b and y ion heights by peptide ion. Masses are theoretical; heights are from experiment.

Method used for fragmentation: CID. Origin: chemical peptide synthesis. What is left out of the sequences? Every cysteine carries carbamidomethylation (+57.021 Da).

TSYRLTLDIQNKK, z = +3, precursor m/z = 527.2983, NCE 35
189.087 43 b2
195.129 43 y3++
254.629 21 b4++
259.158 21 y4++
275.208 32 y2
311.171 32 b5++
315.700 505 y5++
352.150 54 b3
361.695 43 b6++
373.214 183 y6++
389.251 129 y3
418.237 150 b7++
429.756 118 y7++
475.751 118 b8++
480.280 75 y8++
508.251 387 b4
517.309 354 y4
532.293 21 b9++
536.822 64 y9++
596.322 97 b10++
614.872 107 y10++
621.336 118 b5
630.393 226 y5
653.344 75 b11++
696.404 999 y11++
717.391 247 b12++
722.383 193 b6
739.920 408 y12++
745.420 365 y6
835.467 269 b7
858.504 322 y7
950.494 408 b8
1063.578 32 b9

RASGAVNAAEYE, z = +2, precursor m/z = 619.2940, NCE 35
228.146 10 b2
311.124 450 y2
364.196 40 b8++
399.714 30 b9++
440.166 70 y3
443.236 30 b5
464.236 230 b10++
511.203 100 y4
542.305 160 b6
545.767 809 b11++
582.241 60 y5
656.347 80 b7
696.284 100 y6
727.385 160 b8
795.352 20 y7
798.422 270 b9
923.411 10 y9
927.464 999 b10
1090.528 130 b11

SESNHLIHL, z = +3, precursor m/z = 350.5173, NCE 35
132.102 20 y1
217.082 150 b2
269.161 20 y2
278.112 10 b5++
316.698 20 y5++
334.654 10 b6++
373.719 10 y6++
382.245 30 y3
417.235 999 y7++
459.725 40 b8++
481.756 50 y8++
495.329 20 y4

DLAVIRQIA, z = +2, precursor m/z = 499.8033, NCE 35
203.139 29 y2
229.118 143 b2
300.155 285 b3
300.695 43 y5++
331.198 29 y3
385.748 86 y7++
399.224 685 b4
442.290 57 y8++
455.279 999 b8++
487.299 185 y4
512.308 86 b5
600.383 671 y5
668.409 71 b6
699.451 285 y6
770.488 214 y7
796.468 357 b7
909.552 14 b8

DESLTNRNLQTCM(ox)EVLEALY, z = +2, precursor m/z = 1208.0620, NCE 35
495.245 30 y4
608.329 50 y5
636.813 40 b11++
816.385 60 b7
836.440 10 y7
854.867 20 b14++
878.424 40 y14++
904.401 130 b15++
930.428 130 b8
935.445 20 y15++
960.943 120 b16++
983.475 30 y8
985.969 30 y16++
1025.464 330 b17++
1043.512 569 b9
1060.983 999 b18++
1086.027 90 y18++
1117.525 979 b19++
1143.506 40 y9
1150.548 30 y19++
1171.570 380 b10
1244.554 40 y10
1272.618 140 b11
1372.612 50 y11
1432.649 70 b12
1485.696 30 y12
1579.684 40 b13
1599.739 20 y13
1708.727 40 b14
1755.840 10 y14
1807.795 140 b15
1920.879 80 b16

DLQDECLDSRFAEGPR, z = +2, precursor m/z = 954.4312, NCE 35
329.193 160 y3
458.236 20 y4
460.241 210 y8++
472.204 10 b4
517.754 20 y9++
529.273 30 y5
601.246 20 b5
654.312 190 y11++
676.341 80 y6
718.833 619 y12++
761.277 40 b6
776.346 40 y13++
832.442 20 y7
840.376 30 y14++
874.361 40 b7
896.918 999 y15++
919.474 460 y8
989.388 30 b8
1034.501 20 y9
1232.521 30 b10
1450.627 20 b12
1579.669 210 b13
1636.691 10 b14

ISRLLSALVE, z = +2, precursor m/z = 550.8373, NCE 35
247.129 280 y2
357.224 30 b3
360.213 70 y3
371.235 110 b7++
427.777 270 b8++
431.250 40 y4
470.309 40 b4
477.311 999 b9++
518.282 120 y5
583.393 250 b5
631.366 20 y6
670.425 80 b6
741.462 250 b7
744.450 20 y7
854.546 819 b8
900.551 10 y8
953.614 440 b9

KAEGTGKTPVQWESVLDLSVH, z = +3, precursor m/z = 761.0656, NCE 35
255.145 60 y2
329.182 70 b3
342.177 130 y3
386.203 40 b4
387.211 20 b8++
435.738 20 b9++
455.261 350 y4
485.272 80 b10++
487.251 70 b5
544.273 60 b6
549.301 170 b11++
570.288 300 y5
592.801 30 y10++
642.341 280 b12++
656.830 40 y11++
672.367 150 b7
683.372 559 y6
706.862 490 b13++
750.378 230 b14++
754.891 10 y13++
773.415 130 b8
782.441 250 y7
799.912 240 b15++
805.415 120 y14++
856.454 330 b16++
869.473 709 y8
870.468 350 b9
897.973 190 y16++
913.968 999 b17++
948.497 120 y17++
969.536 240 b10
970.510 450 b18++
977.007 360 y18++
998.515 380 y9
1014.026 290 b19++
1041.529 430 y19++
1063.560 849 b20++
1077.047 939 y20++
1097.595 130 b11
1184.595 380 y10
1283.674 40 b12
1312.653 60 y11
1411.722 10 y12
1412.717 20 b13
1499.749 20 b14
1508.774 60 y13
1609.822 20 y14

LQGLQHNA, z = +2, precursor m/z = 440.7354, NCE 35
204.098 20 y2
242.150 380 b2
299.171 40 b3
341.157 110 y3
384.193 170 y7++
396.212 220 b7++
412.255 60 b4
469.215 70 y4
540.314 30 b5
582.299 30 y5
639.321 999 y6
677.373 40 b6
767.379 20 y7

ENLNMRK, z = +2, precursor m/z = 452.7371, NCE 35
244.093 125 b2
303.214 375 y2
331.194 125 y5++
388.216 999 y6++
434.254 624 y3
548.297 500 y4
661.381 375 y5
758.361 250 b6

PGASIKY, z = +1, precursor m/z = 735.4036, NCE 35
226.119 80 b3
310.176 130 y2
313.151 160 b4
423.260 50 y3
426.235 470 b5
510.292 50 y4
554.330 999 b6
581.329 40 y5
638.351 40 y6